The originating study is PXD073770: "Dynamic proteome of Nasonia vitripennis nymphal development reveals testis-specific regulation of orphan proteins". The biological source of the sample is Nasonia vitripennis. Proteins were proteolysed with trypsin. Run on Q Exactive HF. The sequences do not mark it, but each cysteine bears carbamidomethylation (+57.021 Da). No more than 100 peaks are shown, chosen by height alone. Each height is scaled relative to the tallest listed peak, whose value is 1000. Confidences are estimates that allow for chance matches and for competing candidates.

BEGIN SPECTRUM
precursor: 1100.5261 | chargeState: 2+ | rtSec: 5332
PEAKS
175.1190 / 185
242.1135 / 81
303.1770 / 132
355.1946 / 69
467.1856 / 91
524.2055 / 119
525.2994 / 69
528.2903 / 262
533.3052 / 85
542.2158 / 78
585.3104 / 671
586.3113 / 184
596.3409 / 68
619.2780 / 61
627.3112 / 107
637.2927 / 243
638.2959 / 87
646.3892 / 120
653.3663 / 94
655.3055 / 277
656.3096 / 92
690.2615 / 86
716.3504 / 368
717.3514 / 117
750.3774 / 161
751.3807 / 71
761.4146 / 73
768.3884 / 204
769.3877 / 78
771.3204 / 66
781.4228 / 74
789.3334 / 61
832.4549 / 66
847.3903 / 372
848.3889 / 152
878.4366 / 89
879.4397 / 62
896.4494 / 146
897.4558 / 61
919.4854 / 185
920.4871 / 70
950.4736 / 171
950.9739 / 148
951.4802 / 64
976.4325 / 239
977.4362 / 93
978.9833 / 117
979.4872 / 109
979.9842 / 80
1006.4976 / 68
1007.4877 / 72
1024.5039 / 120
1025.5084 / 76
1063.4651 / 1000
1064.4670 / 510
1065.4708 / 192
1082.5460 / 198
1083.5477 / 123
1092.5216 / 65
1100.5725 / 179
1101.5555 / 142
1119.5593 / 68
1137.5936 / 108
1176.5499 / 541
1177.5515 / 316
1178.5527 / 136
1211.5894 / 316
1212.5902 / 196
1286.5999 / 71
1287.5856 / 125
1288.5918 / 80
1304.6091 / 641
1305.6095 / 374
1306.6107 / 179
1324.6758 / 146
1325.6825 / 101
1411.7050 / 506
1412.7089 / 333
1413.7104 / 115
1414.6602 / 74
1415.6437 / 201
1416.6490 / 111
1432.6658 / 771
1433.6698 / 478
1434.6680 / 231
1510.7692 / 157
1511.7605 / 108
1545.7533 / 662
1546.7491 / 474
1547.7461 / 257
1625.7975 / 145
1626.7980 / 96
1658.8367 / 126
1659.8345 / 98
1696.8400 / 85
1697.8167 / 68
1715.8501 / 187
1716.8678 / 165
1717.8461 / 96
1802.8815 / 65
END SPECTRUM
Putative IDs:
1. DGAGPSGLLQQISEMMGPQGAR [secure, 99%]
Modified residues: none; Chemical formula: C90H150N28O32S2; Precursor mass error: -1.6 ppm; Cleavages seen: 17 of 21; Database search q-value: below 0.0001
Identified fragments: y1+ at 175.1190, y3+ at 303.1770, y5+ at 528.2903, y6+ at 585.3104, y7+ at 716.3504, y8+ at 847.3903, y9+ at 976.4325, y10+ at 1063.4651, y11+ at 1176.5499, y12+ at 1304.6091, y13+ at 1432.6658, y14+ at 1545.7533, y15+ at 1658.8367, y16+ at 1715.8501, y17+ at 1802.8815, y18++ at 950.4736, y19++ at 978.9833, b7+ at 542.2158, b8+ at 655.3055, b9+ at 768.3884, b10+ at 896.4494, b11+ at 1024.5039, b12+ at 1137.5936, y12-H2O+ at 1286.5999, y12-NH3+ at 1287.5856, y13-H2O+ at 1414.6602, y13-NH3+ at 1415.6437, b6-H2O+ at 467.1856, b7-H2O+ at 524.2055, b8-H2O+ at 637.2927, b9-H2O+ at 750.3774, b10-H2O+ at 878.4366, b11-H2O+ at 1006.4976, b11-NH3+ at 1007.4877, a8+ at 627.3112, internal GPS at 242.1135, internal PSGL at 355.1946, internal PSGLLQ at 596.3409, y6+ 13C at 586.3113, b8-H2O+ 13C at 638.2959, b8+ 13C at 656.3096, y7+ 13C at 717.3514, b9-H2O+ 13C at 751.3807, b9+ 13C at 769.3877, y8+ 13C at 848.3889, b10-H2O+ 13C at 879.4397, b10+ 13C at 897.4558, y18++ 13C at 950.9739, y18++ 13C2 at 951.4802, y9+ 13C at 977.4362, y19++ 13C at 979.4872, y19++ 13C2 at 979.9842, b11+ 13C at 1025.5084, y10+ 13C at 1064.4670, y10+ 13C2 at 1065.4708, y11+ 13C at 1177.5515, y11+ 13C2 at 1178.5527, y12-NH3+ 13C at 1288.5918, y12+ 13C at 1305.6095, y12+ 13C2 at 1306.6107, y13-NH3+ 13C at 1416.6490, y13+ 13C at 1433.6698, y13+ 13C2 at 1434.6680, y14+ 13C at 1546.7491, y14+ 13C2 at 1547.7461, y15+ 13C at 1659.8345, y16+ 13C at 1716.8678
Apparently also in the isolation window: SSGAGGSADVSIEYSADLSALSR, charge 2, m/z 1100.52; its peaks: y5+ at 533.3052, y6+ at 646.3892, y7+ at 761.4146, b10+ at 789.3334, y8+ at 832.4549, y9+ at 919.4854, y10+ at 1082.5460, y11+ at 1211.5894, y12+ at 1324.6758, y13+ at 1411.7050, y14+ at 1510.7692, y15+ at 1625.7975, y16+ at 1696.8400